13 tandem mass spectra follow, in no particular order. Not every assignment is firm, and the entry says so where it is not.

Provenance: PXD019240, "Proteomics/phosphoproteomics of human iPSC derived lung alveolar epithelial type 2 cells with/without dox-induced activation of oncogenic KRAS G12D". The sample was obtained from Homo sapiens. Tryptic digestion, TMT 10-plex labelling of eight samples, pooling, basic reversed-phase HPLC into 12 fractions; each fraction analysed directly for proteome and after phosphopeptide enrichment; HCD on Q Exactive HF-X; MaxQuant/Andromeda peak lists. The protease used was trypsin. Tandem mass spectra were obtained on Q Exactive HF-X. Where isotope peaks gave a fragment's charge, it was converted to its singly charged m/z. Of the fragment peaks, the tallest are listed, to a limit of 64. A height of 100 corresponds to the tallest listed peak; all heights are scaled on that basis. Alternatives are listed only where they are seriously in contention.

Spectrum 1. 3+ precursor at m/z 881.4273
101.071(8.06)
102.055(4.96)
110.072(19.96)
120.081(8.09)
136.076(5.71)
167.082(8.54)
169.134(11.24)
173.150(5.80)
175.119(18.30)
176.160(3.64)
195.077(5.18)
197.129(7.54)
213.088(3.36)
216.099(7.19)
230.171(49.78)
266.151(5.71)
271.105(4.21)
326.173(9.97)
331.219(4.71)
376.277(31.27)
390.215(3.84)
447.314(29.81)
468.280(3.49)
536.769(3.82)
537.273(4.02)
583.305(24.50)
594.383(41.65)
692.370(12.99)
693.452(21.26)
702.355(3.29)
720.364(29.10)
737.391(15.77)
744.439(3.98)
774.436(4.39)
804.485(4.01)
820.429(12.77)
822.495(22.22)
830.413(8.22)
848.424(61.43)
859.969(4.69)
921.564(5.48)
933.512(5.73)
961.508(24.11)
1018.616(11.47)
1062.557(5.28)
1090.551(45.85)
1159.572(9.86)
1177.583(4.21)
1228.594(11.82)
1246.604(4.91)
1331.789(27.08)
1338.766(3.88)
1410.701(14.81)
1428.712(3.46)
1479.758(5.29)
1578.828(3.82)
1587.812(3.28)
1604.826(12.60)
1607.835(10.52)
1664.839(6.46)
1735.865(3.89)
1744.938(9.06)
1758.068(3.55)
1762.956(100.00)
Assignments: 376.277 = y1, 447.314 = y2, 594.383 = y3, 693.452 = y4, 822.495 = y5, 921.564 = y6, 1018.616 = y7, 331.219 = b1, 468.280 = b2, 583.305 = b3, 720.364 = b4, 848.424 = b5, 961.508 = b6, 1090.551 = b7, 1177.583 = b8, 804.485 = y5-H2O, 702.355 = b4-H2O, 830.413 = b5-H2O, 536.769 = b7-H2O(2+), 1159.572 = b8-H2O, 1246.604 = b9-H3PO4, 692.370 = a4, 820.429 = a5, 933.512 = a6, 1062.557 = a7, 169.134 = int PV-CO, 197.129 = int PV, 326.173 = int PVE, 101.071 = imm(Q), 102.055 = imm(E), 110.072 = imm(H), 120.081 = imm(F), 230.171 = intact tag, 537.273 = b7-H2O(2+) M+1
Match: (tmt)-THDHQLESS(ph)LS(ph)PVEVFAK(tmt)
Confidence: 90%
Lower-ranked matches: (tmt)-THDHQLES(ph)SLS(ph)PVEVFAK(tmt) (5%)
Calculated monoisotopic mass: 2641.2596 Da
Precursor error: +0.2 ppm
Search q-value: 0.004
Residues the ladder does not order: S9-S11

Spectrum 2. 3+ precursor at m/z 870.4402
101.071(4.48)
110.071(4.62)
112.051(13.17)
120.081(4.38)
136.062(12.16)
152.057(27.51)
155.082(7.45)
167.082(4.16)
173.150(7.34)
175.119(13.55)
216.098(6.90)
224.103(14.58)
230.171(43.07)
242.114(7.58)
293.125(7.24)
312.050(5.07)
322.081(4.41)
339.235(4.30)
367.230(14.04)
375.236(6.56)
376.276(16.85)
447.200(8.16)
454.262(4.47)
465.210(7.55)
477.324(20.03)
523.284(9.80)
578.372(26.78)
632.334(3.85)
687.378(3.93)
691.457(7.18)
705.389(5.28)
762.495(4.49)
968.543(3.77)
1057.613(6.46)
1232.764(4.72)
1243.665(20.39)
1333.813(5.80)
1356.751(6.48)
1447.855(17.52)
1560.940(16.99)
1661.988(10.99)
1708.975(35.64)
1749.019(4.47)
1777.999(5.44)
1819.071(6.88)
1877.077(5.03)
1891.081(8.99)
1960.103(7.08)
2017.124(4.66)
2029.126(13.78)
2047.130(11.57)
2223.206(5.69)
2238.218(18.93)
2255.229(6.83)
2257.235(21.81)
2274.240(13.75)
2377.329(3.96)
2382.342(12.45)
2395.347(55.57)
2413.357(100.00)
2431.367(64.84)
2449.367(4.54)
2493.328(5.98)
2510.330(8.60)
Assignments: 175.119 = y1, 375.236 = y3, 632.334 = y6, 1243.665 = y12, 1356.751 = y13, 1708.975 = y16, 367.230 = b1, 454.262 = b2, 1777.999 = y17-H3PO4, 1891.081 = y18-H3PO4, 523.284 = b3-H3PO4, 339.235 = a1, 110.071 = imm(H), 230.171 = intact tag
Match: (tmt)-HSS(ph)IS(ph)PVRLPLNSSLGAELSR
Confidence: 95%
Calculated monoisotopic mass: 2608.2978 Da
Precursor error: +0.4 ppm
Residues the ladder does not order: S3-S5, P6-R8, P10-L15, G16-E18, L19-S20

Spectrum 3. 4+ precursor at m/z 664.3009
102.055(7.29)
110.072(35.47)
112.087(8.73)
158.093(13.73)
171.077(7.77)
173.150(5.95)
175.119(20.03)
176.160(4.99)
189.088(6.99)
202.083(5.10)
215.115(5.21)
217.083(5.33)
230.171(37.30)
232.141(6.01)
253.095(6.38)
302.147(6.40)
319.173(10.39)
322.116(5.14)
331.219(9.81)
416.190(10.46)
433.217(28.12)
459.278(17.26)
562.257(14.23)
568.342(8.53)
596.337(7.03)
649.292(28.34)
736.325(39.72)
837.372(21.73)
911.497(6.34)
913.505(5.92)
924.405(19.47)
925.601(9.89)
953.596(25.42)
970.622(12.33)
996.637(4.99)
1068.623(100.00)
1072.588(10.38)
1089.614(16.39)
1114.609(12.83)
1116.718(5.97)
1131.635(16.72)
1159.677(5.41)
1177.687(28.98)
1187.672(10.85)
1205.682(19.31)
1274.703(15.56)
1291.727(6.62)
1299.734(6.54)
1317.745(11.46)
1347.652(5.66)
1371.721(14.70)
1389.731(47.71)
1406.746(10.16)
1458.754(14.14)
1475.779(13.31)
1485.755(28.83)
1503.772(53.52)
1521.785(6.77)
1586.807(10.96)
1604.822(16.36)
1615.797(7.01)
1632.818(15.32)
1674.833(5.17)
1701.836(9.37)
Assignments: 175.119 = y1, 232.141 = y2, 319.173 = y3, 433.217 = y4, 562.257 = y5, 649.292 = y6, 736.325 = y7, 837.372 = y8, 924.405 = y9, 331.219 = b1, 459.278 = b2, 596.337 = b3, 953.596 = b4, 1068.623 = b5, 1205.682 = b6, 158.093 = y1-NH3, 215.115 = y2-NH3, 302.147 = y3-NH3, 416.190 = y4-NH3, 1187.672 = b6-H2O, 1274.703 = b7-H3PO4, 1389.731 = b8-H3PO4, 1503.772 = b9-H3PO4, 1632.818 = b10-H3PO4, 568.342 = a3, 925.601 = a4, 1177.687 = a6, 171.077 = int ST-H2O, 189.088 = int ST, 202.083 = int NS, 217.083 = int ES, 253.095 = int DH, 102.055 = imm(E), 110.072 = imm(H), 112.087 = imm(R-NH3), 230.171 = intact tag
Match: (tmt)-TQHK(tmt)DHS(ph)DNESTSSENSGR
Confidence: 98%
Calculated monoisotopic mass: 2653.1771 Da
Precursor error: -1.0 ppm
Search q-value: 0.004
Residues the ladder does not order: S7-E10

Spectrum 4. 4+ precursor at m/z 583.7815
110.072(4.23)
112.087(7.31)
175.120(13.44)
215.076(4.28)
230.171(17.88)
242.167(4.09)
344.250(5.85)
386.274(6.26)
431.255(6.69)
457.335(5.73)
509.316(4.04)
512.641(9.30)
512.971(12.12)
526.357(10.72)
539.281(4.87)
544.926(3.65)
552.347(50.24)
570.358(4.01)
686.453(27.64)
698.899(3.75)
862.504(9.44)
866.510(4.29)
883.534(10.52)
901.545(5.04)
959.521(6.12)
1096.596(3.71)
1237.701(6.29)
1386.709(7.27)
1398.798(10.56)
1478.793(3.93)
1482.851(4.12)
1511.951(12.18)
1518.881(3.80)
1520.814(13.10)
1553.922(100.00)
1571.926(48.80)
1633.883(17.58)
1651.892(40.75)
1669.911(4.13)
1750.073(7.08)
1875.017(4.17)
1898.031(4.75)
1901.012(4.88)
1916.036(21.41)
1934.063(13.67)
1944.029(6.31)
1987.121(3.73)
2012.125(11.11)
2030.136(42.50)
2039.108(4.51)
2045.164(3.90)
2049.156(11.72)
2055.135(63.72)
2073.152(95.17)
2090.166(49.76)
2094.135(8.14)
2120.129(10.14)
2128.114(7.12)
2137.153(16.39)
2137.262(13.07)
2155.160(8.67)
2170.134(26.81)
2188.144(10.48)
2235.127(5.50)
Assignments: 175.120 = y1, 686.453 = y4, 386.274 = b1, 242.167 = b2(2+), 883.534 = y6-H3PO4, 552.347 = b3-H3PO4, 112.087 = imm(R-NH3), 230.171 = intact tag
Match: (tmt)-RPS(ph)PGEM(ox)RDQS(ph)PK(tmt)GR
Confidence: 90%
Calculated monoisotopic mass: 2331.0962 Da
Precursor error: +0.3 ppm
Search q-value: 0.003
Residues the ladder does not order: S3-S11, P12-G14

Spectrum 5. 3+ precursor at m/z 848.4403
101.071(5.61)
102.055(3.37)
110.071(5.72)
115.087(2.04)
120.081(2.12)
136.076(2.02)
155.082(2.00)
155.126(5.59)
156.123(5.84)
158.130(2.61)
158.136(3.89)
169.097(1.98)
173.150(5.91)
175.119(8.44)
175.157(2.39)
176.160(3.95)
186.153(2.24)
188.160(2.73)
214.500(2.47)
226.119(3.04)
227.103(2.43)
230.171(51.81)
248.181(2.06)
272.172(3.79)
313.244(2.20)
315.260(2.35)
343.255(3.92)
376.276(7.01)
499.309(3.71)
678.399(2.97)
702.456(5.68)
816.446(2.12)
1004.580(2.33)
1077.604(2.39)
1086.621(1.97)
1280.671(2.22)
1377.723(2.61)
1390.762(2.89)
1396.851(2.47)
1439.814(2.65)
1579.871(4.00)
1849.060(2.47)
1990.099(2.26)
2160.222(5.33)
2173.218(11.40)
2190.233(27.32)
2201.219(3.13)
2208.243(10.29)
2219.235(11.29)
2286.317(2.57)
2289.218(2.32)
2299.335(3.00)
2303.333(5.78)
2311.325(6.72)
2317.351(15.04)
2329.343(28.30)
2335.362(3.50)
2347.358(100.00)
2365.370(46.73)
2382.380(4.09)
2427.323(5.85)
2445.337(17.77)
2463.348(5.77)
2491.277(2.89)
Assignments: 376.276 = y1, 678.399 = y4, 1439.814 = y9, 343.255 = b1, 1579.871 = y11-H3PO4, 1849.060 = y13-H3PO4, 499.309 = b3-H3PO4, 315.260 = a1, 101.071 = imm(Q), 102.055 = imm(E), 230.171 = intact tag
Match: (tmt)-LSS(ph)LRAS(ph)TSK(tmt)SESSQK(tmt)
Confidence: 35%
Lower-ranked matches: (tmt)-LS(ph)SLRAS(ph)TSK(tmt)SESSQK(tmt) (30%); none of these (35%)

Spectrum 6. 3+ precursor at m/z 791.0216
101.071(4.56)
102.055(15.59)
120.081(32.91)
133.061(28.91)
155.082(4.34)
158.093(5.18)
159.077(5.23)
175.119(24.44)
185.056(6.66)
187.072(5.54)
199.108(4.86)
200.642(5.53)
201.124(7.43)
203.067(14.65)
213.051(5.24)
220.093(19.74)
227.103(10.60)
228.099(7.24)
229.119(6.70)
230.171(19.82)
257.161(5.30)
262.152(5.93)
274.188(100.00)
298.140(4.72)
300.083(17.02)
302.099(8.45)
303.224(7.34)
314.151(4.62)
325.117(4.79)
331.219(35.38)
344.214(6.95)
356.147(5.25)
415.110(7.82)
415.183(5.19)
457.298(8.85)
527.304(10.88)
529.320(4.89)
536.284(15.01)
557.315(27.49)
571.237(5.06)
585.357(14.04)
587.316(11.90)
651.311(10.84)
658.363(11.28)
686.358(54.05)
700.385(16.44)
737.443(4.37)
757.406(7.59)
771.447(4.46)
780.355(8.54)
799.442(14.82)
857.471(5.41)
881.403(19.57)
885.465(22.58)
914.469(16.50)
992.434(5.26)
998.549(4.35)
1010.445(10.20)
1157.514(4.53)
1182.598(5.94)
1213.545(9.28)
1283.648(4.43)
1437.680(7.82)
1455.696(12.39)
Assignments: 133.061 = y1, 220.093 = y2, 344.214 = b1, 457.298 = b2, 585.357 = b3, 700.385 = b4, 757.406 = b5, 885.465 = b6, 998.549 = b7, 203.067 = y2-NH3, 1182.598 = b9-H3PO4, 1283.648 = b10-H3PO4, 1455.696 = b12-H3PO4, 857.471 = a6, 302.099 = int GED, 415.183 = int DLGE, 101.071 = imm(Q), 102.055 = imm(E), 230.171 = intact tag
Match: (tmt)-NLQDGQIS(ph)DTGDLGEDIASN
Confidence: 85%
Lower-ranked matches: (tmt)-NLQDGQISDT(ph)GDLGEDIASN (15%)
Calculated monoisotopic mass: 2370.0427 Da
Precursor error: +0.1 ppm
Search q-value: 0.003
Residues the ladder does not order: S8-A18

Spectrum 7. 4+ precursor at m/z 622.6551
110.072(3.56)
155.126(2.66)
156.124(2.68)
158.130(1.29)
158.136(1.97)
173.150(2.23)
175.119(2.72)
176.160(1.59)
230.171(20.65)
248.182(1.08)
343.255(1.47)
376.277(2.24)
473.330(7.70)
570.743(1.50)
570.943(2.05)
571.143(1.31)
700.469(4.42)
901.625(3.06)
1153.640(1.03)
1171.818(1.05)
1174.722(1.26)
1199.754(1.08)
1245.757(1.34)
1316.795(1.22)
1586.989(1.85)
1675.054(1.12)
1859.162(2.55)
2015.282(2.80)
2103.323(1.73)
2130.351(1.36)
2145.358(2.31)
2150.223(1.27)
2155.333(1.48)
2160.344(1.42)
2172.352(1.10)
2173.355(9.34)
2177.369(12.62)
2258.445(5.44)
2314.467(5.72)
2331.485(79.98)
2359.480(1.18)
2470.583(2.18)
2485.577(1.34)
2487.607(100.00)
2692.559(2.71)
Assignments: 376.277 = y1, 473.330 = y2, 901.625 = y4, 1174.722 = y7, 1245.757 = y8, 1316.795 = y9, 2145.358 = y12, 343.255 = b1, 1171.818 = b4, 1586.989 = b9, 2015.282 = b11, 2487.607 = p, 230.171 = intact tag
Match: (tmt)-LNK(tmt)K(tmt)AASGEAK(tmt)PK(tmt)
Confidence: 90%
Calculated monoisotopic mass: 2486.5923 Da
Precursor error: -0.4 ppm
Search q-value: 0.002
Residues the ladder does not order: N2-K4, S7-E9, A10-K11

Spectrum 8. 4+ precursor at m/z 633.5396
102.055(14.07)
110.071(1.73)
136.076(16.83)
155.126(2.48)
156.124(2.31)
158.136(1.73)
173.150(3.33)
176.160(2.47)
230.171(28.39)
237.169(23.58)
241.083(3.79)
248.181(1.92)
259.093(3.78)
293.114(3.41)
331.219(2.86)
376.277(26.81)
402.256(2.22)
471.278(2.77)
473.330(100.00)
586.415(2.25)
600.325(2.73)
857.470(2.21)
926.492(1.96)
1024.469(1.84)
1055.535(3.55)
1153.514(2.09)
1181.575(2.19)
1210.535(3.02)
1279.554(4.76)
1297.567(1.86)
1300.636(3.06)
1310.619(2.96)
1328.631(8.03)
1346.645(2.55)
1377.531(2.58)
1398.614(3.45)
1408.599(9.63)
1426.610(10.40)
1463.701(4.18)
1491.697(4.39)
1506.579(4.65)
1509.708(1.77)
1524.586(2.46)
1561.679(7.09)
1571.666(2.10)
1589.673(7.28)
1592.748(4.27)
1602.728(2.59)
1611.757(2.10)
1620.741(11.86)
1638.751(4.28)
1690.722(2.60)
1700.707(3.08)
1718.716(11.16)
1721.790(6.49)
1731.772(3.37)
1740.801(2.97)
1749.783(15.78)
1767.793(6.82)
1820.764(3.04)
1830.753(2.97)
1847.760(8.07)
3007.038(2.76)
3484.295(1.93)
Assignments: 376.277 = y1, 473.330 = y2, 237.169 = y2(2+), 586.415 = y3, 331.219 = b1, 402.256 = b2, 1524.586 = b11, 471.278 = b3-H3PO4, 600.325 = b4-H3PO4, 857.470 = b6-H3PO4, 1024.469 = b7-H3PO4, 1153.514 = b8-H3PO4, 1210.535 = b9-H3PO4, 1297.567 = b10-H3PO4, 1377.531 = b10-H2O, 1426.610 = b11-H3PO4, 1506.579 = b11-H2O, 1589.673 = b12-H3PO4, 1718.716 = b13-H3PO4, 1847.760 = b14-H3PO4, 241.083 = int EE-H2O, 259.093 = int EE, 293.114 = int EY, 102.055 = imm(E), 136.076 = imm(Y), 230.171 = intact tag
Match: (tmt)-TAS(ph)ETRS(ph)EGSEYEEIPK(tmt)
Confidence: 85%
Lower-ranked matches: (tmt)-TASET(ph)RS(ph)EGSEYEEIPK(tmt) (10%)
Calculated monoisotopic mass: 2530.1283 Da
Precursor error: +0.4 ppm
Residues the ladder does not order: S3-E11, Y12-E14

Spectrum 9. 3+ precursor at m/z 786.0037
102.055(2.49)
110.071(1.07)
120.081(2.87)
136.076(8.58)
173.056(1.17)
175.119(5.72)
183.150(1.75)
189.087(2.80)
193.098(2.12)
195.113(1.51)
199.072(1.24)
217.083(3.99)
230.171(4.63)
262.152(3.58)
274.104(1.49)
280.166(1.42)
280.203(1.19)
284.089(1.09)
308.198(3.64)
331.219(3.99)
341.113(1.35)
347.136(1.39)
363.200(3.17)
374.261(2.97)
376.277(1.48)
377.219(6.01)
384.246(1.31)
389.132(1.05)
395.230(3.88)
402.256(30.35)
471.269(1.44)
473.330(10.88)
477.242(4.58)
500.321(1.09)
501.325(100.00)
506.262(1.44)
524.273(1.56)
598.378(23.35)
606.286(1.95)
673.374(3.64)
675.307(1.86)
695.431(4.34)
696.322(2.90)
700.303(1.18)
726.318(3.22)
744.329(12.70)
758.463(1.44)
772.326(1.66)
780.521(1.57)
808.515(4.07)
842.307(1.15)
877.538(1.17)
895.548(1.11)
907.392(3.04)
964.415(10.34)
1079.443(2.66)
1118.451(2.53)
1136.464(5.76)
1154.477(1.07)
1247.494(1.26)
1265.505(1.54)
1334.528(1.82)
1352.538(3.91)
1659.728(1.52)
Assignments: 175.119 = y1, 262.152 = y2, 363.200 = y3, 477.242 = y4, 606.286 = y5, 331.219 = b1, 402.256 = b2, 501.325 = b3, 598.378 = b4, 695.431 = b5, 808.515 = b6, 895.548 = b7, 675.307 = y6-H3PO4, 842.307 = y7-H3PO4, 964.415 = y18-H3PO4(2+), 384.246 = b2-H2O, 877.538 = b7-H2O, 374.261 = a2, 473.330 = a3, 780.521 = a6, 173.056 = int GD, 189.087 = int TS, 195.113 = int PP, 199.072 = int SE-H2O, 217.083 = int SE, 274.104 = int SEG, 308.198 = int PPL, 389.132 = int SEGD, 395.230 = int PPLS, 524.273 = int PPLSE, 102.055 = imm(E), 136.076 = imm(Y), 230.171 = intact tag
Match: (tmt)-TAVPPLSEGDGYS(ph)S(ph)ENTSR
Confidence: 80%
Lower-ranked matches: (tmt)-TAVPPLS(ph)EGDGYSS(ph)ENTSR (5%); (tmt)-TAVPPLSEGDGY(ph)SS(ph)ENTSR (5%)

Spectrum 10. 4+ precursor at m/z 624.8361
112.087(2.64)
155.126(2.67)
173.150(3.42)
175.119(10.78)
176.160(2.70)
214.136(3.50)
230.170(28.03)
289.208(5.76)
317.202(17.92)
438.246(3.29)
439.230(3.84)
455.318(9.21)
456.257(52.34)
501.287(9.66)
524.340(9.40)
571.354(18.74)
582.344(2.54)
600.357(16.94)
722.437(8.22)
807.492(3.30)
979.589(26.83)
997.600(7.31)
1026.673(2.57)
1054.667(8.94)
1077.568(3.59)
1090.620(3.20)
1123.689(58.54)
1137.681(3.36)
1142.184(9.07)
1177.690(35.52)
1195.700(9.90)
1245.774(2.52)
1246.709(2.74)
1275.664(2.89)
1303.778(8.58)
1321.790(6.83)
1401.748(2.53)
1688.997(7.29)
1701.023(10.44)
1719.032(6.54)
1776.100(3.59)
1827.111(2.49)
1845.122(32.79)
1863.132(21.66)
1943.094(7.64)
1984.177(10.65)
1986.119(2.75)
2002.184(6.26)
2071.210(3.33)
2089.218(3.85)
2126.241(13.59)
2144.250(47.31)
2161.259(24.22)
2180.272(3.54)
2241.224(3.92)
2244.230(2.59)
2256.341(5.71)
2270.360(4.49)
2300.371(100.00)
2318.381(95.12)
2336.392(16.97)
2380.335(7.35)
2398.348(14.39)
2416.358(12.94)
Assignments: 175.119 = y1, 456.257 = y4, 1077.568 = y7, 1275.664 = y9, 317.202 = b1, 501.287 = b3, 600.357 = b4, 1054.667 = b6, 438.246 = y4-H2O, 439.230 = y4-NH3, 979.589 = y7-H3PO4, 1177.690 = y9-H3PO4, 582.344 = b4-H2O, 1123.689 = b7-H3PO4, 1321.790 = b9-H3PO4, 1401.748 = b9-H2O, 1776.100 = b11-H3PO4, 1943.094 = b12-H3PO4, 289.208 = a1, 1026.673 = a6, 112.087 = imm(R-NH3), 230.170 = intact tag
Match: (tmt)-SPSVPK(tmt)S(ph)PTPK(tmt)S(ph)PPSR
Confidence: 95%
Calculated monoisotopic mass: 2495.3159 Da
Precursor error: -0.2 ppm
Residues the ladder does not order: P2-S3, P5-K6, P8-T9, P10-S12, P13-S15

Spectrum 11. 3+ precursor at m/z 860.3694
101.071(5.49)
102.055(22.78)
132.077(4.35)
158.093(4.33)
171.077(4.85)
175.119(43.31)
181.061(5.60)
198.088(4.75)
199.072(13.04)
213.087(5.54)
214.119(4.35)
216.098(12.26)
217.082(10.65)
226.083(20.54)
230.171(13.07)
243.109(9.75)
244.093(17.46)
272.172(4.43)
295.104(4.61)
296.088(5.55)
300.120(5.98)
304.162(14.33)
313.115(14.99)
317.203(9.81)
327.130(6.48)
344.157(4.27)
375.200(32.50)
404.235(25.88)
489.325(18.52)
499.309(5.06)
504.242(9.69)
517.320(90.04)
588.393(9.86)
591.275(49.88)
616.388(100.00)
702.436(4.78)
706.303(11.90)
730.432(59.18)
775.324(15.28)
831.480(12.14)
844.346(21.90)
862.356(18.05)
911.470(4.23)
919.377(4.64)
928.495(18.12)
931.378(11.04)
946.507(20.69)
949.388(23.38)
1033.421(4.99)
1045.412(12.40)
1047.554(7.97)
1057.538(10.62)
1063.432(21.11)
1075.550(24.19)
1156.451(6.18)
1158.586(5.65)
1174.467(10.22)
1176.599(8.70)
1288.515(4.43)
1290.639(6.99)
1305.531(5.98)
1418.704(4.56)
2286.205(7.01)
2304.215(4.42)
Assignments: 175.119 = y1, 304.162 = y2, 375.200 = y3, 504.242 = y4, 591.275 = y5, 706.303 = y6, 317.203 = b1, 404.235 = b2, 517.320 = b3, 616.388 = b4, 730.432 = b5, 946.507 = b7, 1075.550 = b8, 1176.599 = b9, 1290.639 = b10, 1418.704 = b11, 158.093 = y1-NH3, 775.324 = y7-H3PO4, 862.356 = y8-H3PO4, 949.388 = y9-H3PO4, 1063.432 = y10-H3PO4, 1305.531 = y12-H3PO4, 499.309 = b3-H2O, 928.495 = b7-H2O, 1057.538 = b8-H2O, 1158.586 = b9-H2O, 489.325 = a3, 588.393 = a4, 702.436 = a5, 1047.554 = a8, 198.088 = int TN-H2O, 199.072 = int ES-H2O, 214.119 = int VN, 216.098 = int TN, 217.082 = int ES, 226.083 = int NE-H2O, 243.109 = int NQ, 244.093 = int NE, 344.157 = int TNQ, 101.071 = imm(Q), 102.055 = imm(E), 230.171 = intact tag
Match: (tmt)-SSLVNESETNQNSSS(ph)DSEAER
Confidence: 90%
Lower-ranked matches: (tmt)-SSLVNESETNQNSS(ph)SDSEAER (5%)
Calculated monoisotopic mass: 2578.0871 Da
Precursor error: -0.3 ppm
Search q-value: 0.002
Residues the ladder does not order: E6-S7, N12-S15

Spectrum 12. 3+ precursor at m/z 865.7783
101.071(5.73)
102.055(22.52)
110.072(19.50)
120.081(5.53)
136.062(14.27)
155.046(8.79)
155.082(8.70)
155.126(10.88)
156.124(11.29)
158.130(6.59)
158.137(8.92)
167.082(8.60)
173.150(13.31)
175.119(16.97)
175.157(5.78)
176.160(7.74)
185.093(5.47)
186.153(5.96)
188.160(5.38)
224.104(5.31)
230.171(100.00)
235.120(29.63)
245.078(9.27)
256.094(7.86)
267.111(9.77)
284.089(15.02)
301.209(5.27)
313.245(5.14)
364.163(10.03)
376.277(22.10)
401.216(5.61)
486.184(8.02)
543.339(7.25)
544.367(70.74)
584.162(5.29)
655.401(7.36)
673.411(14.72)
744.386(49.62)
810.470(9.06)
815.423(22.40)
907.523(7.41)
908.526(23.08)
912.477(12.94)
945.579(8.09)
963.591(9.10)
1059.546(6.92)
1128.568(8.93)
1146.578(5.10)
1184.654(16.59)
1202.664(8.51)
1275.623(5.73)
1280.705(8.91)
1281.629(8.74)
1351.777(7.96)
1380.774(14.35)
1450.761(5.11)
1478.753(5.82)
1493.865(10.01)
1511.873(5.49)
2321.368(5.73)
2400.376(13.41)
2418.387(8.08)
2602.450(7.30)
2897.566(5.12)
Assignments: 376.277 = y1, 544.367 = y3, 673.411 = y4, 810.470 = y5, 907.523 = y6, 301.209 = b1, 655.401 = y4-H2O, 1281.629 = b8-H3PO4, 102.055 = imm(E), 110.072 = imm(H), 230.171 = intact tag
Match: (tmt)-ANS(ph)K(tmt)SEGS(ph)PVLPHEPAK(tmt)
Confidence: 40%
Lower-ranked matches: (tmt)-ANSK(tmt)S(ph)EGS(ph)PVLPHEPAK(tmt) (35%); (tmt)-ANS(ph)K(tmt)S(ph)EGSPVLPHEPAK(tmt) (15%)

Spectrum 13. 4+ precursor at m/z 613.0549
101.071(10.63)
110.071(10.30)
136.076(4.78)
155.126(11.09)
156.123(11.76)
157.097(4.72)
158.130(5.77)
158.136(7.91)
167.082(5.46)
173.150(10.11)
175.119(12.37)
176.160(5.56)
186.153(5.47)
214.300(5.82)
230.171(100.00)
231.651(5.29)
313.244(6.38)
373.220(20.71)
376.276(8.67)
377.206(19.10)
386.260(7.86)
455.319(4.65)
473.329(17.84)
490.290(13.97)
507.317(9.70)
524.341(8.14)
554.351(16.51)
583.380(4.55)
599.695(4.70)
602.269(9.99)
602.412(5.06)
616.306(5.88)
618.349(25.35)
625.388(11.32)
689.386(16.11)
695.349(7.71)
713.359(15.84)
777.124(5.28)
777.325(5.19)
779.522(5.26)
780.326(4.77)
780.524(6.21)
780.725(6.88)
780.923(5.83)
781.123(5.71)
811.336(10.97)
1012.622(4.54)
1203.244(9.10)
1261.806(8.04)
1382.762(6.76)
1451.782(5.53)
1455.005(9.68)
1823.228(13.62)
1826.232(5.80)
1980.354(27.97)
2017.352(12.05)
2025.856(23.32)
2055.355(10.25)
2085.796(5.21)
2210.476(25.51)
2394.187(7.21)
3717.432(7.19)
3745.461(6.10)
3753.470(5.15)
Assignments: 175.119 = y1, 373.220 = y3, 811.336 = y7, 377.206 = b1, 490.290 = b2, 618.349 = b3, 689.386 = b4, 616.306 = y6-H3PO4, 713.359 = y7-H3PO4, 1382.762 = y11-H3PO4, 554.351 = b3-CH4SO, 625.388 = b4-CH4SO, 583.380 = int PK(tmt)Q, 101.071 = imm(Q), 230.171 = intact tag
Match: (tmt)-M(ox)LQAIS(ph)PK(tmt)QSPSSS(ph)PTR
Confidence: 65%
Lower-ranked matches: (tmt)-M(ox)LQAIS(ph)PK(tmt)QSPSS(ph)SPTR (10%); (tmt)-M(ox)LQAIS(ph)PK(tmt)QSPS(ph)SSPTR (10%); (tmt)-M(ox)LQAISPK(tmt)QS(ph)PSSS(ph)PTR (5%)